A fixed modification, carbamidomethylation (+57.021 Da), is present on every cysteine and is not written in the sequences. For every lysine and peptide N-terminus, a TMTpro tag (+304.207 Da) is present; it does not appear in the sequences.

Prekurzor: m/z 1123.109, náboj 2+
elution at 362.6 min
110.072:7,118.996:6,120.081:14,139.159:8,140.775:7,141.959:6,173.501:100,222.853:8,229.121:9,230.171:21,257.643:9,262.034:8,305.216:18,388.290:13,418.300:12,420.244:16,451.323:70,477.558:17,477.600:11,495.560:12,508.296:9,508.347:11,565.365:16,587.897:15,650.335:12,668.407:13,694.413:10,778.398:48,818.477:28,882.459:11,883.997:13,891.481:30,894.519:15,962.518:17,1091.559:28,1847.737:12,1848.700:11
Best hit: DTEQIAEFLEQSVK (0.99)
Modifications: only the fixed ones
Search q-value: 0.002
Measured neutral mass: 2244.203 Da
Peaks accounted for:
451.323	y1
894.519	y5
420.244	b1
650.335	b3
778.398	b4
891.481	b5
962.518	b6
1091.559	b7
120.081	imm(F)
305.216	whole tag

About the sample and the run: The sample analysed here came from Mus musculus. The proteins underwent trypsin digestion. The mass spectrometer used was Orbitrap Fusion, with HCD as the fragmentation method.